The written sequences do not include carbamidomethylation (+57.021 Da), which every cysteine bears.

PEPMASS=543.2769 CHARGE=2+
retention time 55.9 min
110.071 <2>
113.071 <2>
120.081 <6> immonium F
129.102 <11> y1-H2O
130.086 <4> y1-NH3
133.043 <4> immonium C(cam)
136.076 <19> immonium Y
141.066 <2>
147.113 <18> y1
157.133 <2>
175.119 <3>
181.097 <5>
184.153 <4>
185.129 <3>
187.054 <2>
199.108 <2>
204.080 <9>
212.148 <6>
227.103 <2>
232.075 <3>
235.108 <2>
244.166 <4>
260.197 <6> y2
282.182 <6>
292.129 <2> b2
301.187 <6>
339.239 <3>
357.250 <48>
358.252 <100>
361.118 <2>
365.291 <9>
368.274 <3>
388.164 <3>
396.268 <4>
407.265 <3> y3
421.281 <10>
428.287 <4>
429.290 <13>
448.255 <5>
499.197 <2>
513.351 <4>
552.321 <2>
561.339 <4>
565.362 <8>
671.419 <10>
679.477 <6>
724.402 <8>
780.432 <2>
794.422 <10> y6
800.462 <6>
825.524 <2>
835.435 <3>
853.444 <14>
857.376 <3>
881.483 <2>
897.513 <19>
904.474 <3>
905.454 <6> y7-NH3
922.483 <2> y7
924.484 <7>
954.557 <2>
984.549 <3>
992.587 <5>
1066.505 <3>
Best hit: YQCNIFLK
Conf.: confident, 99%
Next best: nothing close
Formula: C50H76N12O13S; Theoretical neutral mass: 1084.5376 Da; Backbone bonds with an ion: 5 of 7; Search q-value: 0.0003; Residues whose order the peaks leave open: C3-I5
Apparently also in the isolation window: CAEYLFGPK/2 at m/z 542.76, with 232.075 = b2; 244.166 = y2; 301.187 = y3; 361.118 = b3; 448.255 = y4; 561.339 = y5; 724.402 = y6; 853.444 = y7; 924.484 = y8

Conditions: The digesting enzyme was trypsin. Acquisition instrument: Orbitrap Exploris 480.